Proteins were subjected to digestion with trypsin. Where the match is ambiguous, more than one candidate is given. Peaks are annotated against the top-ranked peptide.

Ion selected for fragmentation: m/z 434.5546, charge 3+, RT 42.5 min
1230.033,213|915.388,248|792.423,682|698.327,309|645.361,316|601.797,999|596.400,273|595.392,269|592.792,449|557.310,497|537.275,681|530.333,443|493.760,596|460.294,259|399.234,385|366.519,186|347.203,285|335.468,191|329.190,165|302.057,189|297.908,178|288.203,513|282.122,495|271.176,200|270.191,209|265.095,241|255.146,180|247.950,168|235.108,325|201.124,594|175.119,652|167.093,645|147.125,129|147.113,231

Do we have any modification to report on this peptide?
Reportable modification: yes; carbamidomethylation on H4.

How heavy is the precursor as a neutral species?
Applying (m/z − 1.00728) × 3 yields 1300.642 Da.

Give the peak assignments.
y1 +R at 175.119, y2 +L at 288.203, y4 +LE at 530.333, y5 +D at 645.361, y6 +F at 792.423, y7^2+ +H(cam) at 493.760, y8^2+ +S at 537.275, y9^2+ +E at 601.797, y2-NH3 at 271.176, y3-H2O at 399.234, y9-H2O^2+ at 592.792, a2 at 201.124, internal SH(cam) at 282.122

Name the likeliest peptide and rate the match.
1. VESH(cam)FDLELR (very likely)

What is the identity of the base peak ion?
The identity of the m/z 601.797 peak is y9^2+: the last 9 residues (ESHFDLELR), charge 2+.

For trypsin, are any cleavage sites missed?
It has none.

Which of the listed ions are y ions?
y1, y2, y4, y5, y6, y7, y8 and y9.

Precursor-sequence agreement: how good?
Theoretical m/z 434.5543; mass error +0.6 ppm.